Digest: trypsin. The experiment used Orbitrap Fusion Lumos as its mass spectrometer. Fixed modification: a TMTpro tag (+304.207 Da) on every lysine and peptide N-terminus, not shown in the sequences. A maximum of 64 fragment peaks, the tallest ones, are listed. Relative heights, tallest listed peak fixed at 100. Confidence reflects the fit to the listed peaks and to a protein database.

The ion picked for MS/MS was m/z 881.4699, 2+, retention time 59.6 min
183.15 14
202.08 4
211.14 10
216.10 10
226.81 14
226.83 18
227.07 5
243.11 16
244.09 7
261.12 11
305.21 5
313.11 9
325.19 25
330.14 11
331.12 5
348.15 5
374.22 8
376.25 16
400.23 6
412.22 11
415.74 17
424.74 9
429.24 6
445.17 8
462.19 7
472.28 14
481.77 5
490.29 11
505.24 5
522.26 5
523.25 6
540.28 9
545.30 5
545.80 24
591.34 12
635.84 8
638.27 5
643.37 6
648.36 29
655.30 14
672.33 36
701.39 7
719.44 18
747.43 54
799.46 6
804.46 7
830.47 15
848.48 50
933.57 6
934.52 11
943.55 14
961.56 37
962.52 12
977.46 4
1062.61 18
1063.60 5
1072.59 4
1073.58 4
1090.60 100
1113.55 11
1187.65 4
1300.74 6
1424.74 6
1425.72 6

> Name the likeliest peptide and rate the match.
ANTGVTLEPINSQN
Reliability: 99%

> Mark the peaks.
183.15 -> int PI-CO; 202.08 -> int NS; 211.14 -> int PI; 216.10 -> int NT; 243.11 -> y2-H2O; 244.09 -> y2-NH3; 261.12 -> y2; 305.21 -> whole tag; 325.19 -> int PIN; 330.14 -> y3-H2O; 331.12 -> y3-NH3; 348.15 -> y3; 376.25 -> b1; 412.22 -> int PINS; 445.17 -> y4-NH3; 462.19 -> y4; 472.28 -> b2-H2O; 490.29 -> b2; 540.28 -> int PINSQ; 591.34 -> b3; 648.36 -> b4; 655.30 -> y6-NH3; 672.33 -> y6; 719.44 -> a5; 747.43 -> b5; 830.47 -> b6-H2O; 848.48 -> b6; 933.57 -> a7; 943.55 -> b7-H2O; 961.56 -> b7; 1062.61 -> a8; 1072.59 -> b8-H2O; 1073.58 -> b8-NH3; 1090.60 -> b8; 1187.65 -> b9; 1300.74 -> b10

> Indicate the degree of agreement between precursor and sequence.
Expected m/z 881.4687; deviation +1.3 ppm.

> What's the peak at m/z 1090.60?
Ion: b8. m/z: 1090.60. Corresponds to the first 8 residues (ANTGVTLE), charge 1+.

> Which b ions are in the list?
b1, b2, b3, b4, b5, b6, b7, b8, b9 and b10.

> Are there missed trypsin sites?
There are none.